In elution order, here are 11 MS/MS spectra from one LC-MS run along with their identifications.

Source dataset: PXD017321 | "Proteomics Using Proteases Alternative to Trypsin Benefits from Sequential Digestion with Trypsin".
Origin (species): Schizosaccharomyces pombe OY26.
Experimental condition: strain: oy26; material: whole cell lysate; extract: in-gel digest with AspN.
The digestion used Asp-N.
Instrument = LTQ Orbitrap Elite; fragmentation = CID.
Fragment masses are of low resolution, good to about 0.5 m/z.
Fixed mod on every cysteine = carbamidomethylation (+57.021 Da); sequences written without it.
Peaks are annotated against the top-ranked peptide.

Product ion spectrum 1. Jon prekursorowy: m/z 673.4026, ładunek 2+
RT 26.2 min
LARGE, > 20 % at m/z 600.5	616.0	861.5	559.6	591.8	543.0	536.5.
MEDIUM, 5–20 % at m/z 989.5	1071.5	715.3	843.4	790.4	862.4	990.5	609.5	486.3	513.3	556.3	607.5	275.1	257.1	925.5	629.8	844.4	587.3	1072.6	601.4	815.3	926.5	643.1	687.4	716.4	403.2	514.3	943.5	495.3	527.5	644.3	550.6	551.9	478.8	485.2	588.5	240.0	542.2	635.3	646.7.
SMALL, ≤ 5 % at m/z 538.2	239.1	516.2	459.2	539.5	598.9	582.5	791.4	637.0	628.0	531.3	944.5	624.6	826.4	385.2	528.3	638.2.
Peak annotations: 275.1 is y2, 403.2 is y3, 531.3 is y4, 790.4 is y6, 861.5 is y7, 989.5 is y8, 495.3 is y8++, 559.6 is y9++, 616.0 is y10++, 485.2 is b4, 556.3 is b5, 687.4 is b6, 815.3 is b7, 943.5 is b8, 1071.5 is b9, 536.5 is b9++, 600.5 is b10++, 257.1 is y2-H2O, 385.2 is y3-H2O, 513.3 is y4-H2O, 843.4 is y7-H2O, 538.2 is b5-H2O, 925.5 is b8-H2O, 791.4 is y6 isotope, 862.4 is y7 isotope, 944.5 is b8 isotope, 990.5 is y8 isotope, 1072.6 is b9 isotope
Plausible peptides: {"DLKKAMKQKKQ": "confident"}
Backbone bonds with an ion: 10 of 10; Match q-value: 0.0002; Protein: Tyrosine--tRNA ligase, cytoplasmic (tys1, O14055)

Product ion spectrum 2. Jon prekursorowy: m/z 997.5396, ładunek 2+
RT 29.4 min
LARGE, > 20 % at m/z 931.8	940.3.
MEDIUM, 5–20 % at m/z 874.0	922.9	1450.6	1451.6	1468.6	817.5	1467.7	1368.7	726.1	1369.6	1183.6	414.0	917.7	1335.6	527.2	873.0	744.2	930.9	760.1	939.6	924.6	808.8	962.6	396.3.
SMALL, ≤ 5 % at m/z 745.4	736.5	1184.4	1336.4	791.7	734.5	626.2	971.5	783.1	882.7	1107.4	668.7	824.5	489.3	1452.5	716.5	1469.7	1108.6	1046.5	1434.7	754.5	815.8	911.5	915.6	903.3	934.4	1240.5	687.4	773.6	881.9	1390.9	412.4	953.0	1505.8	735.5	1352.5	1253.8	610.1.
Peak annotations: 489.3 is y4, 626.2 is y5, 754.5 is y6, 1467.7 is y12, 734.5 is y12++, 911.5 is y15++, 940.3 is y16++, 414.0 is b4, 527.2 is b5, 1046.5 is b9, 1183.6 is b10, 1240.5 is b11, 1368.7 is b12, 1505.8 is b13, 817.5 is b14++, 931.8 is b16++, 1450.6 is y12-NH3, 396.3 is b4-H2O, 744.2 is b7-NH3, 922.9 is b16-NH3++ or b16-H2O++, 1184.4 is b10 isotope, 1369.6 is b12 isotope, 1451.6 is y12-NH3 isotope, 1468.6 is y12 isotope
Plausible peptides: {"DGKIIPHREHGKHKEVN": "confident"}
Backbone bonds with an ion: 11 of 16; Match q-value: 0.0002; Protein: SDO1-like protein C21C3.19 (SPBC21C3.19, Q9P7K6)

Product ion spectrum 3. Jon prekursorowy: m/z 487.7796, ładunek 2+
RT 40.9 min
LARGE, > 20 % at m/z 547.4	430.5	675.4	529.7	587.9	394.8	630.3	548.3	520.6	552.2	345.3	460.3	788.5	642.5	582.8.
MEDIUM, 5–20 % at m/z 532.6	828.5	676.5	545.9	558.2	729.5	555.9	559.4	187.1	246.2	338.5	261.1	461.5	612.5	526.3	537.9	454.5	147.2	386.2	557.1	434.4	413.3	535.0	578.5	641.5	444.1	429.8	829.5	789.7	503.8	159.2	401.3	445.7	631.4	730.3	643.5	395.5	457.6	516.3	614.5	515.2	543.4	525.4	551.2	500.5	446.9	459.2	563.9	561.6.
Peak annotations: 147.2 is y1, 246.2 is y2, 345.3 is y3, 460.3 is y4, 547.4 is y5, 675.4 is y6, 338.5 is y6++, 788.5 is y7, 394.8 is y7++, 430.5 is y8++, 187.1 is b2, 515.2 is b5, 630.3 is b6, 729.5 is b7, 828.5 is b8, 548.3 is y5 isotope, 631.4 is b6 isotope, 676.5 is y6 isotope, 730.3 is b7 isotope, 789.7 is y7 isotope, 829.5 is b8 isotope
Plausible peptides: {"DALKSDVVK": "confident"}
Backbone bonds with an ion: 8 of 8; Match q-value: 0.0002; Protein: Alpha,alpha-trehalose-phosphate synthase [UDP-forming] (tps1, P40387)

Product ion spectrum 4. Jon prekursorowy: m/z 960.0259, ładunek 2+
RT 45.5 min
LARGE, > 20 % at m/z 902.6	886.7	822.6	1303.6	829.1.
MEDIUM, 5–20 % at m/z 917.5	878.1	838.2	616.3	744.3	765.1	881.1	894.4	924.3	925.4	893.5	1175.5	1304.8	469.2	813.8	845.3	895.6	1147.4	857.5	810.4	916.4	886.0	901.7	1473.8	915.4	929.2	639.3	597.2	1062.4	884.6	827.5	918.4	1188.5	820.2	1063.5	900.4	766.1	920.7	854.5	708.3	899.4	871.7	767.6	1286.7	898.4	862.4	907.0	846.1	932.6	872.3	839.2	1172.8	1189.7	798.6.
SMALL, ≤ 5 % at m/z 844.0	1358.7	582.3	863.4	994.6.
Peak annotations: 616.3 is y6, 744.3 is y7, 857.5 is y8, 994.6 is y9, 767.6 is y14++, 845.3 is y15++, 902.6 is y16++, 838.2 is b7, 925.4 is b8, 1062.4 is b9, 1175.5 is b10, 1303.6 is b11, 1473.8 is b13, 822.6 is b15++, 886.7 is b16++, 893.5 is y16-H2O++, 582.3 is b5-H2O, 1286.7 is b11-NH3, 810.4 is a7, 839.2 is b7 isotope, 1304.8 is b11 isotope
Plausible peptides: {"DNRITTHSHIKGLGLKE": "confident"}
Backbone bonds with an ion: 11 of 16; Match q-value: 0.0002; Protein: RuvB-like helicase 1 (rvb1, Q9C0X6)

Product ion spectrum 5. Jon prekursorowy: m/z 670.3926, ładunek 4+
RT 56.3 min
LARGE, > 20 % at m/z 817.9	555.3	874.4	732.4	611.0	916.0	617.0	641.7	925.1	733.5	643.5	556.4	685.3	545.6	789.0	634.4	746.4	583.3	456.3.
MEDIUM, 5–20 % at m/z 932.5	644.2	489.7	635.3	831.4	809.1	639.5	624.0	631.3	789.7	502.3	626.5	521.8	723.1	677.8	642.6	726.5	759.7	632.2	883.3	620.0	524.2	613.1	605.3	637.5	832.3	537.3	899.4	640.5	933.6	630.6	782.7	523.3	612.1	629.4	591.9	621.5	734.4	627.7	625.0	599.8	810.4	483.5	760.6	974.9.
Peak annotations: 502.3 is y5, 631.3 is y6, 732.4 is y7, 831.4 is y8, 932.5 is y9, 643.5 is b6, 817.9 is b15++, 874.4 is b16++, 617.0 is b17+++, 832.3 is y8 isotope, 933.6 is y9 isotope
Plausible peptides: {"DAKKAEKLRQSLPPALTVTEVGKKA": "confident"}
Backbone bonds with an ion: 7 of 24; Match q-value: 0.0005; Protein: Large ribosomal subunit protein eL38B (rpl3802, Q09900)

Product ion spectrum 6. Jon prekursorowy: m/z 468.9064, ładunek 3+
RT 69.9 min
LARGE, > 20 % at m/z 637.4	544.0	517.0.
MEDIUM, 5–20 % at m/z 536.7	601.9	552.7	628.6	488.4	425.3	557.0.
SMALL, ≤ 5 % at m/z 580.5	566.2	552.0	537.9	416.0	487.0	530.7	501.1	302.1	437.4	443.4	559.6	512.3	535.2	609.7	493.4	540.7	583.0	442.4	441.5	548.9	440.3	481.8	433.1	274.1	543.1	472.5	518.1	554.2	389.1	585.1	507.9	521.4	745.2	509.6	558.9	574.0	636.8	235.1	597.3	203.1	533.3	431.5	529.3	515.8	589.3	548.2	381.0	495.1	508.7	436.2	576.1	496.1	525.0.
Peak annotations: 552.7 is y10++, 302.1 is b2, 601.9 is b10++, 637.4 is b11++
Plausible peptides: {"DWNLRKCSAAAL": "confident"}
Backbone bonds with an ion: 3 of 11; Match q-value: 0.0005; Protein: Importin subunit beta-2 (kap104, O14089)

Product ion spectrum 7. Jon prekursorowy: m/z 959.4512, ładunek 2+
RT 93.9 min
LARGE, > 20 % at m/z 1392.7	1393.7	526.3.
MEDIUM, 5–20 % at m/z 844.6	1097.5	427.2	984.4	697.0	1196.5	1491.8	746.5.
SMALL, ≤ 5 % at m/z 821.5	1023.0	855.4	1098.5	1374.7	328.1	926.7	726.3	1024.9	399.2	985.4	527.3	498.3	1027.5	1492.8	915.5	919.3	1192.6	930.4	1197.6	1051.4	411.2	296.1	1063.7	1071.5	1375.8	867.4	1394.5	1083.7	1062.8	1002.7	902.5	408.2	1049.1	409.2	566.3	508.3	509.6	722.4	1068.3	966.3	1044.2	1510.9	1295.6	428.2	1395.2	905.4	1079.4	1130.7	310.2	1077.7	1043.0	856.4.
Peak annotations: 726.3 is y6, 855.4 is y7, 984.4 is y8, 1097.5 is y9, 1196.5 is y10, 1392.7 is y12, 697.0 is y12++, 1491.8 is y13, 746.5 is y13++, 844.6 is y15++, 328.1 is b3, 427.2 is b4, 526.3 is b5, 821.5 is b8, 1374.7 is y12-H2O, 399.2 is a4, 498.3 is a5, 428.2 is b4 isotope, 527.3 is b5 isotope, 856.4 is y7 isotope, 985.4 is y8 isotope, 1098.5 is y9 isotope, 1197.6 is y10 isotope, 1375.8 is y12-H2O isotope, 1393.7 is y12 isotope
Plausible peptides: {"DDPVVPVVIEECGTCTK": "confident"}
Backbone bonds with an ion: 9 of 16; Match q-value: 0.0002; Protein: 40 kDa peptidyl-prolyl cis-trans isomerase (wis2, Q11004)

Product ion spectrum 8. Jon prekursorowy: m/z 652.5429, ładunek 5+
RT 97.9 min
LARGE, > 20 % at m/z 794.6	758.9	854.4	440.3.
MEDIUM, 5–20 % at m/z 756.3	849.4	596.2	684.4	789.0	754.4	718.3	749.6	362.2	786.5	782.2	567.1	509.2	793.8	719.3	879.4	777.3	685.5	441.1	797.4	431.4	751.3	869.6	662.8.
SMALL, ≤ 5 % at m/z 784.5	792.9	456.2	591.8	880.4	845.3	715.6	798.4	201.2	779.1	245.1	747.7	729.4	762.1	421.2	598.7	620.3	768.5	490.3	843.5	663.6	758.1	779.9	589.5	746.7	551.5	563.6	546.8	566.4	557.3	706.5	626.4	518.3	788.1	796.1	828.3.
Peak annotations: 362.2 is y3, 490.3 is y4, 782.2 is y6, 879.4 is y7, 440.3 is y7++, 684.4 is b6, 756.3 is b18+++, 201.2 is a2, 685.5 is b6 isotope, 880.4 is y7 isotope
Plausible peptides: {"DLPKDDAKLKEWIIEREWNPEYKPFV": "probable"}
Backbone bonds with an ion: 6 of 25; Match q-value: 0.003; Protein: NAD-dependent malic enzyme (mae2, P40375)

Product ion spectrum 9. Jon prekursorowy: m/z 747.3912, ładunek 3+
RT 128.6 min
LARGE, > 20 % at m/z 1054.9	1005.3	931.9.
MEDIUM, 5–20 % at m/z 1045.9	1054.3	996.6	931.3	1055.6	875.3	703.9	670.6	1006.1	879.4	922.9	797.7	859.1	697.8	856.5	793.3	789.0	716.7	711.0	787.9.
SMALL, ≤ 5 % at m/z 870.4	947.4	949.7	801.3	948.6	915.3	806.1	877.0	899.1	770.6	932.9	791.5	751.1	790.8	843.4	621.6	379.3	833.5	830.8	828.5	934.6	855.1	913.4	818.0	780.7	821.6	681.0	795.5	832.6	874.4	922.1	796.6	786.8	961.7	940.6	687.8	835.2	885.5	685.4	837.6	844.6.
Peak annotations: 379.3 is y3, 791.5 is b8, 875.3 is b17++, 931.9 is b18++, 1005.3 is b19++, 670.6 is b19+++, 1054.9 is b20++
Plausible peptides: {"DASAVEAFRKSLTSLGDIFVN": "probable"}
Backbone bonds with an ion: 5 of 20; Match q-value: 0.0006; Protein: Phosphoglycerate kinase (pgk1, O60101)

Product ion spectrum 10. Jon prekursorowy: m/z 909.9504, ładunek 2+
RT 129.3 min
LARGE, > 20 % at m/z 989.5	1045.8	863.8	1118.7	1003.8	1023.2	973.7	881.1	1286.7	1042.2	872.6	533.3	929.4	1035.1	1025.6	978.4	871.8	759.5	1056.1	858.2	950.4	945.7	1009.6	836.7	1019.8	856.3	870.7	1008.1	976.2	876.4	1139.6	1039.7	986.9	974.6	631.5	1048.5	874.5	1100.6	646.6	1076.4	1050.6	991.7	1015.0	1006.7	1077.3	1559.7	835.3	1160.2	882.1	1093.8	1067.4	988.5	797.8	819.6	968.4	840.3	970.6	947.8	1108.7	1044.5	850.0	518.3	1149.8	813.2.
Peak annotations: 533.3 is y4, 646.6 is y5, 989.5 is y8, 1118.7 is y9, 929.4 is b9, 1286.7 is b12, 1559.7 is b14, 813.2 is b8-NH3
Plausible peptides: {"DANGEDVEVPFICIKL": "probable"}
Backbone bonds with an ion: 6 of 15; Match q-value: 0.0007; Protein: Ubiquitin-activating enzyme E1 1 (ptr3, O94609)

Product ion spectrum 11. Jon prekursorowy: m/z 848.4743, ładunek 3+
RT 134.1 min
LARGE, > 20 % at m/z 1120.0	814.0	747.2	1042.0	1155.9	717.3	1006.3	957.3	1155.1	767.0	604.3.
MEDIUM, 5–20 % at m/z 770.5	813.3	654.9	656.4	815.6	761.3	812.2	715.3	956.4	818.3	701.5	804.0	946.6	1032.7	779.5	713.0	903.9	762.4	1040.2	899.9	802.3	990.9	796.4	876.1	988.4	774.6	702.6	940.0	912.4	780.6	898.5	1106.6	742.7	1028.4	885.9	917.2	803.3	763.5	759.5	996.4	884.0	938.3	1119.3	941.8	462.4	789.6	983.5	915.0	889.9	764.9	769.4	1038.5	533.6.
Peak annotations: 462.4 is y4, 533.6 is y5, 779.5 is y7, 1006.3 is b18++, 1042.0 is b19++, 747.2 is b20+++, 1120.0 is b20++ or y10
Plausible peptides: {"DELDIIQKSLVGLLQVFVARAES": "probable"}
Backbone bonds with an ion: 4 of 22; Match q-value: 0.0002; Protein: Probable argininosuccinate lyase (argx, P50514)